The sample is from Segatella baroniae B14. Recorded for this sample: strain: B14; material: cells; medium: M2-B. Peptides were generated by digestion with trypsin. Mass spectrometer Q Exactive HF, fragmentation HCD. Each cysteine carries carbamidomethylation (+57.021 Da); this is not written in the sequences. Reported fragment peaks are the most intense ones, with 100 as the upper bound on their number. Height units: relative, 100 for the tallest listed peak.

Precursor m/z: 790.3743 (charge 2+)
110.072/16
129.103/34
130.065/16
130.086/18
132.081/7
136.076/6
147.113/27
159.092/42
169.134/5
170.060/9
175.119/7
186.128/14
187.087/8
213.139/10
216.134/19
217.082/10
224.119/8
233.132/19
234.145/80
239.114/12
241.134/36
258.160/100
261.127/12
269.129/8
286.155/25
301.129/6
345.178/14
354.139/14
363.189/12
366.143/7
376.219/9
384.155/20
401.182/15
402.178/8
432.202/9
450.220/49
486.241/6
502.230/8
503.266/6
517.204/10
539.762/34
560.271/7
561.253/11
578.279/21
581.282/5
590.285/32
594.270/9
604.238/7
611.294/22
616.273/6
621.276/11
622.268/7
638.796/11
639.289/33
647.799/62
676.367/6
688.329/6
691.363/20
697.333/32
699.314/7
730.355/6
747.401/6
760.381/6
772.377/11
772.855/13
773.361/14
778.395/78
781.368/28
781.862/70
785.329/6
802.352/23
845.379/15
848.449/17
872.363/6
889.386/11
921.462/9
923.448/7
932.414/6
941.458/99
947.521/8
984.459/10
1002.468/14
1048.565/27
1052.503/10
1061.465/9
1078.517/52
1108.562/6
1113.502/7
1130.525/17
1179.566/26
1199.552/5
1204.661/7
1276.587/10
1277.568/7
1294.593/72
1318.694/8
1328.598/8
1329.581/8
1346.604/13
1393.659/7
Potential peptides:
  WVDTHYSLQSESK, probability 0.99
Bonds covered: 12 of 12
Source protein: Porphyromonas-type peptidyl-arginine deiminase superfamily (PBR_1895, D8DUY9)
Organism: Segatella baroniae
Measured neutral mass: 1578.734 Da
Residues whose order the peaks leave open: none
Explained peaks: {"y1": 147.113, "y2": 234.145, "y3": 363.189, "y4": 450.220, "y5": 578.279, "y6": 691.363, "y7": 778.395, "y8": 941.458, "y9": 1078.517, "y9^2": 539.762, "y10": 1179.566, "y10^2": 590.285, "y11": 1294.593, "y11^2": 647.799, "y12": 1393.659, "y12^2": 697.333, "b2": 286.155, "b3": 401.182, "b4": 502.230, "b5": 639.289, "b6": 802.352, "b7": 889.386, "b8": 1002.468, "b9": 1130.525, "b11": 1346.604, "y1-H2O": 129.103, "y1-NH3": 130.086, "y2-H2O": 216.134, "y3-H2O": 345.178, "y5-H2O": 560.271, "y5-NH3": 561.253, "y7-H2O": 760.381, "y8-H2O": 923.448, "y10-H2O^2": 581.282, "y11-H2O": 1276.587, "y11-NH3": 1277.568, "y11-H2O^2": 638.796, "y12-H2O^2": 688.329, "b5-H2O": 621.276, "b8-H2O": 984.459, "b9-NH3": 1113.502, "b10-H2O": 1199.552, "b11-H2O": 1328.598, "b11-NH3": 1329.581, "a2": 258.160, "a5": 611.294, "parent-H2O^2": 781.368, "parent-NH3^2": 781.862, "int. DT": 217.082, "int. TH": 239.114, "int. HY": 301.129, "int. DTH": 354.139, "int. THY": 402.178, "int. DTHY": 517.204, "imm H": 110.072, "imm Y": 136.076, "imm W": 159.092}